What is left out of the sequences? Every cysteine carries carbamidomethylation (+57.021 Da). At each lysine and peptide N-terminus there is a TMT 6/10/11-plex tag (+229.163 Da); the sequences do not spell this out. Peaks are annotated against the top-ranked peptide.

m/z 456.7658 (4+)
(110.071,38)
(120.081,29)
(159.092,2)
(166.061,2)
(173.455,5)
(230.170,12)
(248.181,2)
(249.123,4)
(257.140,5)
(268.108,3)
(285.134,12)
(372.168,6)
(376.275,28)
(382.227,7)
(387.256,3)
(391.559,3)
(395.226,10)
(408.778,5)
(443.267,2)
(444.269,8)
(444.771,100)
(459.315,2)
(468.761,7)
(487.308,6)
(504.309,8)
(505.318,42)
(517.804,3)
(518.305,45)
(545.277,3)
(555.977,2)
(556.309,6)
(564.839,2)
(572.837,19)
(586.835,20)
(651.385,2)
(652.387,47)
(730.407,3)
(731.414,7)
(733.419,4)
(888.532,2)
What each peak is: 444.771 -> b3^2 | 652.387 -> y3 | 518.305 -> b4^2 | 505.318 -> y2 | 110.071 -> H immonium | 120.081 -> F immonium | 376.275 -> y1 | 586.835 -> b5^2 | 230.170 -> cleaved tag | 285.134 -> FH internal | 395.226 -> y4^2 | 468.761 -> y5^2 | 487.308 -> y2-H2O | 257.140 -> FH-CO internal | 387.256 -> b2^2 | 391.559 -> b5^3 | 159.092 -> W immonium | 888.532 -> b3
Best hit: WKDFHFEK
Reliability: 0.99
Could also be: none
Chemical formula: C80[13C]12H133N16[15N]3O19 | Monoisotopic mass: 1823.0339 Da | Bonds covered: 6 of 7 | Protein match: Antiviral innate immune response receptor RIG-I (RIGI, O95786) | Measured neutral mass: 1823.034 Da

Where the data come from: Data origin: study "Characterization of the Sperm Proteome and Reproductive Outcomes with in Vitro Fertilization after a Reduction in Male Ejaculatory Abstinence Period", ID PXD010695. organism=Homo sapiens. Experimental condition: material: sperm from semen; clinical group: normal. The digesting enzyme was trypsin. Spectra from Orbitrap Fusion, fragmentation method HCD.